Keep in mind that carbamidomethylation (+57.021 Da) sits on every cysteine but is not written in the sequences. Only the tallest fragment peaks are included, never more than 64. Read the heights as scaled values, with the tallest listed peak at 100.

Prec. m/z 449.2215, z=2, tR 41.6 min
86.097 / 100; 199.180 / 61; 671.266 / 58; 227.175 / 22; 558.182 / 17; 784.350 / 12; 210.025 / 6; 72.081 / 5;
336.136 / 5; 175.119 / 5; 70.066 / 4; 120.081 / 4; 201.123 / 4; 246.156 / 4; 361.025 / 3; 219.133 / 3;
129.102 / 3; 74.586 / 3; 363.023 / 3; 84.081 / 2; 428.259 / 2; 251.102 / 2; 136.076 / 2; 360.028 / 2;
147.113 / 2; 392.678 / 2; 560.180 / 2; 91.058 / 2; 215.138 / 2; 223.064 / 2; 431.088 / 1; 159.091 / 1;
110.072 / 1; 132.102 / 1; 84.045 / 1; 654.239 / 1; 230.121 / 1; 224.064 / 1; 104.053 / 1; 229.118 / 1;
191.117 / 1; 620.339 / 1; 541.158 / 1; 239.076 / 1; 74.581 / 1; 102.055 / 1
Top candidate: IIIDNM(ox)Y [about even]
Precursor neutral mass: 896.428 Da
Peaks accounted for: 86.097 is Imm-L/I, 104.053 is Imm-M, 136.076 is Imm-Y, 199.180 is a2, 201.123 is internal ID-CO, 227.175 is b2, 229.118 is internal ID, 541.158 is y4-NH3, 558.182 is y4, 654.239 is y5-NH3, 671.266 is y5, 784.350 is y6

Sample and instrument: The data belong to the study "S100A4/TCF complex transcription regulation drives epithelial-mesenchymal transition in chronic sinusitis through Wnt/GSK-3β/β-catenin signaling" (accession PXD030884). Biological source: Homo sapiens. Recorded for this sample: material: nasal mucosa tissue; clinical group: chronic rhinosinusitis. Digestion: trypsin. Mass spectrometer: Q Exactive HF. Fragmentation method: HCD.